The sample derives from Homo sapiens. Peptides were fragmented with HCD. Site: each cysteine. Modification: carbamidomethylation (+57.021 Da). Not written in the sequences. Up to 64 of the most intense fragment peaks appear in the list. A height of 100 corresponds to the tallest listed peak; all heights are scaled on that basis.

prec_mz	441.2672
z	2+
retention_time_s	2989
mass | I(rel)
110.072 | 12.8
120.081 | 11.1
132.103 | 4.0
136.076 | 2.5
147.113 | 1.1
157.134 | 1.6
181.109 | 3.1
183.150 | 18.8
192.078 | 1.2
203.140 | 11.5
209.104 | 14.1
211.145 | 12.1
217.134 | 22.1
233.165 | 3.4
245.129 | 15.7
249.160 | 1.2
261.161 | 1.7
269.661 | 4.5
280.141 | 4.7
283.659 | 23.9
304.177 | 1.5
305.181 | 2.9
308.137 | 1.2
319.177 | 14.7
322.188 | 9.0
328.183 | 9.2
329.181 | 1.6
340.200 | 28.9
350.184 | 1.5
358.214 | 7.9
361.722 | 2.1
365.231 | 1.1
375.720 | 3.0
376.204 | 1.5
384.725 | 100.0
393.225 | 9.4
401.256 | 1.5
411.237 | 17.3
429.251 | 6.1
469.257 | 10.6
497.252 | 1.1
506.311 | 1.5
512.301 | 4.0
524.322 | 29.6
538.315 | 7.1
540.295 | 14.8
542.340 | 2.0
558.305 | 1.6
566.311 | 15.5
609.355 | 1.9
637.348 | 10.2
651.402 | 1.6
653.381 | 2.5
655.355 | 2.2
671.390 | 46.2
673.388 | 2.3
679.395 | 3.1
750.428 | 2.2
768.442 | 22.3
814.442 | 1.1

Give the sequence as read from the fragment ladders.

The precursor ion at m/z 441.2672 carries charge 2+, so its neutral mass is 880.520 Da.

The y-ion series, read from the C-terminus, with a start of 19.018 (water plus a proton):
y1 132.103: +113.085 = L/I
y2 203.140: +71.037 = A
y3 340.200: +137.060 = H
y4 411.237: +71.037 = A
y5 524.322: +113.085 = L/I
y6 671.390: +147.068 = F
y7 768.442: +97.052 = P
Remaining mass between the last y ion and MH+: 113.09 = L/I

b ladder as read from the N-terminus, with a proton (1.007) as the base:
b2 211.145: +210.138 = a gap (could be L/I + P, in either order)
b3 358.214: +147.069 = F
b5 542.340: +184.126 = a gap (could be A + L/I, in either order)
b6 679.395: +137.055 = H
b7 750.428: +71.033 = A
From the final b ion to the full peptide (MH+, water subtracted): 113.09 = L/I

matched_peptide = LPFLAHAL; calculated_mass = 880.517 Da. Telling L from I takes more than these masses.

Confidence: 0.99
Ion assignments: 132.10 y(1); 203.14 y(2); 340.20 y(3); 411.24 y(4); 524.32 y(5); 671.39 y(6); 768.44 y(7); 384.73 y(7)²⁺; 211.15 b(2); 358.21 b(3); 542.34 b(5); 679.40 b(6); 750.43 b(7); 375.72 b(7)²⁺; 322.19 y(3)-H2O; 393.23 y(4)-H2O; 183.15 a(2); 651.40 a(6); 181.11 internal AH-CO; 209.10 internal AH; 217.13 internal PF-CO; 233.17 internal FL-CO; 245.13 internal PF; 261.16 internal FL; 280.14 internal AHA; 429.25 internal PFLA; 469.26 internal FLAH; 566.31 internal PFLAH; 637.35 internal PFLAHA; 110.07 imm H; 120.08 imm F